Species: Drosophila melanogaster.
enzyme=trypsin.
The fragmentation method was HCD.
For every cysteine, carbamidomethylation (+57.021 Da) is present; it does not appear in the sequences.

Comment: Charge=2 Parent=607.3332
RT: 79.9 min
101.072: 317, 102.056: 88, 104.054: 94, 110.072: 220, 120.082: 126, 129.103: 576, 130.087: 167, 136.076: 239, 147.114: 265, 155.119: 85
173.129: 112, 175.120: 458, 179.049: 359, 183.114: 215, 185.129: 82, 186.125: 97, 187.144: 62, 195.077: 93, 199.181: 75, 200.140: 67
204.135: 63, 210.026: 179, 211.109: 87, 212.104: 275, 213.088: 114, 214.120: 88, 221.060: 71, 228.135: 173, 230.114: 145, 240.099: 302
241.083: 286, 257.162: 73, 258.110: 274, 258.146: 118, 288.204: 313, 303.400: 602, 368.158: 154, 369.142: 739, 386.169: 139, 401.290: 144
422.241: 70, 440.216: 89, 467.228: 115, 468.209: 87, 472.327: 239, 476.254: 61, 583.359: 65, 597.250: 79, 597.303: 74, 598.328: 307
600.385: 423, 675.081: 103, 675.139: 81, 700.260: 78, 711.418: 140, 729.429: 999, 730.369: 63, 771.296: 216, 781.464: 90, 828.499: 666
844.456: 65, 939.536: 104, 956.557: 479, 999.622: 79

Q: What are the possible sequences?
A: QEQVEQAILR
ID confidence: 99%

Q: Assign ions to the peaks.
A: 101.072 = a1, 102.056 = immonium E, 175.120 = y1, 185.129 = internal AI, 200.140 = internal QV-CO, 228.135 = internal QV, 230.114 = a2, 240.099 = b2-H2O, 241.083 = b2-NH3, 258.110 = b2, 288.204 = y2, 368.158 = b3-H2O, 369.142 = b3-NH3, 386.169 = b3, 401.290 = y3, 467.228 = b4-H2O, 468.209 = b4-NH3, 472.327 = y4, 583.359 = y5-NH3, 597.250 = b5-NH3, 598.328 = precursor-H2O 2+, 600.385 = y5, 711.418 = y6-H2O, 729.429 = y6, 828.499 = y7, 939.536 = y8-NH3, 956.557 = y8

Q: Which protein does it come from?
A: GEO10172p1 (mRpS18C, Q9VA81), residues 97 to 106.

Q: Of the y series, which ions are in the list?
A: y1, y2, y3, y4, y5, y6, y7 and y8.

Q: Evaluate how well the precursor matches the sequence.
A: m/z (calc) = 607.3304; error = +4.6 ppm.